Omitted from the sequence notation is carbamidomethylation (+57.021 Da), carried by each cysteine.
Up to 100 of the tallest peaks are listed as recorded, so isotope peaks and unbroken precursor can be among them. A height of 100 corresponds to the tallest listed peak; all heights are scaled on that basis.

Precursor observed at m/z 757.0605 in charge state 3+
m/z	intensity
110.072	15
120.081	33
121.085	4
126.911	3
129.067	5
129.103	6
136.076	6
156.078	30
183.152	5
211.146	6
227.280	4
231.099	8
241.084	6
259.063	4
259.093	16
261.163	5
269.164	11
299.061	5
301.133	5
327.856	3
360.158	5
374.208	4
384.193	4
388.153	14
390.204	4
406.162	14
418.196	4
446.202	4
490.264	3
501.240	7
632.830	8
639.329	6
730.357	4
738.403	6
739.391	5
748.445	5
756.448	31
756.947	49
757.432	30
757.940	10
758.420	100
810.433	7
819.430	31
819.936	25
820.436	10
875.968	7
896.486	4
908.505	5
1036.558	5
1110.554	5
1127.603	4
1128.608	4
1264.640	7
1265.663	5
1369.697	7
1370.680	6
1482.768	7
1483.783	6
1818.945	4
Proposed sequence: EEFLIPIYHQVAVQFADLH
Est. probability: 0.99
Modifications: none | Elemental formula: C108H157N25O29 | Monoisotopic mass: 2268.1579 Da | Error: +0.8 ppm | Explained intensity: 50% | Protein match: Acetyl-CoA carboxylase 1 (ACACA, Q13085) | Precursor neutral mass: 2268.160 Da | Cleavage: one end was not made by the enzyme
Interpreted peaks:
110.072 → immonium H
120.081 → immonium F
121.085 → immonium F isotope
136.076 → immonium Y
156.078 → y1
183.152 → int. IP-CO
211.146 → int. IP
231.099 → a2
241.084 → b2-H2O
259.093 → b2
261.163 → int. FL
269.164 → y2
301.133 → int. YH
374.208 → int. PIY
384.193 → y3
388.153 → b3-H2O
390.204 → int. EFL
406.162 → b3
501.240 → b4-H2O
632.830 → y11++
639.329 → int. PIYHQ
730.357 → y6
810.433 → y14-H2O++
819.430 → y14++
819.936 → y14++ isotope
820.436 → y14++ 2nd isotope
875.968 → y15++
1110.554 → y10-NH3
1127.603 → y10
1128.608 → y10 isotope
1264.640 → y11
1369.697 → b11

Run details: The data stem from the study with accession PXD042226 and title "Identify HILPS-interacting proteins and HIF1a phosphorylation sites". Sample source (organism): Homo sapiens. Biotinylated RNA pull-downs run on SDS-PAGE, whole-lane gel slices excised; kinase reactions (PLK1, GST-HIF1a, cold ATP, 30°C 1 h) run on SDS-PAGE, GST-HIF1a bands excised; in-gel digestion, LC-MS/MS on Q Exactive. The digestion used trypsin. Instrument used: Q Exactive. Fragmentation used: HCD.